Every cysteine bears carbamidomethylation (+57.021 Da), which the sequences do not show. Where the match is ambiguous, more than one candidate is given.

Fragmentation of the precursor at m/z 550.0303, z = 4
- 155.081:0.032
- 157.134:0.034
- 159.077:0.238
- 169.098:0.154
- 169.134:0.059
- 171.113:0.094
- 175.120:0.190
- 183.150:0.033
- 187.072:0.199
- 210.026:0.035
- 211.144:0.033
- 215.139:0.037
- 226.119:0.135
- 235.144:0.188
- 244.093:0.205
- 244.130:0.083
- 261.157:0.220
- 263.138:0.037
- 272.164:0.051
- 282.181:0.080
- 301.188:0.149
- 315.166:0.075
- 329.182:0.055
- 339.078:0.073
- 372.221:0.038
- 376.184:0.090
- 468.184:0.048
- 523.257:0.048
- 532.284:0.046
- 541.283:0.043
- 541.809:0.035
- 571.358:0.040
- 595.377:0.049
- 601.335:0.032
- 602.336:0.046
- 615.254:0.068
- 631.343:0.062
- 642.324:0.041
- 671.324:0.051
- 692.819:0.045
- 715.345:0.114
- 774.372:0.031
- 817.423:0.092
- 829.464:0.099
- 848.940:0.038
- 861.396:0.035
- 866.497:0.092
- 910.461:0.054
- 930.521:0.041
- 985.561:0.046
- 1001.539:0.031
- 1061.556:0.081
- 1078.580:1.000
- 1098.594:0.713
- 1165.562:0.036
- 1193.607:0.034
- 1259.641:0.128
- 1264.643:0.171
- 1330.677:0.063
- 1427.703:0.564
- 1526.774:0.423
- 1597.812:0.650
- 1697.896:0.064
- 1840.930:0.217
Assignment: DAGIGSVAVYADPDRDALHVR
Chance of being right: 0.99
Modifications: none
Chemical formula: C94H149N29O32
Share of listed intensity explained: 58%
Source protein: biotin carboxylase (accC, A0ABY3YZE2)
Organism: Streptomyces rimosus
Neutral mass: 2196.092 Da
Residues whose order the peaks leave open: D1-A2, G5-S6, P13-D14, R15-V20
Peak annotations:
- 159.077: a2
- 171.113: int GI
- 175.120: y1
- 187.072: b2
- 226.119: int GSV-H2O
- 235.144: int VY-CO
- 244.093: b3
- 244.130: int GSV
- 263.138: int VY
- 315.166: int GIGS
- 848.940: y15^2
- 866.497: y7
- 1061.556: y9-NH3
- 1078.580: y9
- 1193.607: y10
- 1264.643: y11
- 1427.703: y12
- 1526.774: y13
- 1597.812: y14
- 1840.930: y17

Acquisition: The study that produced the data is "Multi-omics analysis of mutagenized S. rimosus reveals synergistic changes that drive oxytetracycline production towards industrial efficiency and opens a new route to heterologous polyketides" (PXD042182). Sample: Streptomyces rimosus subsp. rimosus. The sample: material: cells. The digestion used trypsin. What were the spectra measured on? Q Exactive HF. Fragment m/z values are singly charged equivalents where a charge could be assigned, and as recorded otherwise.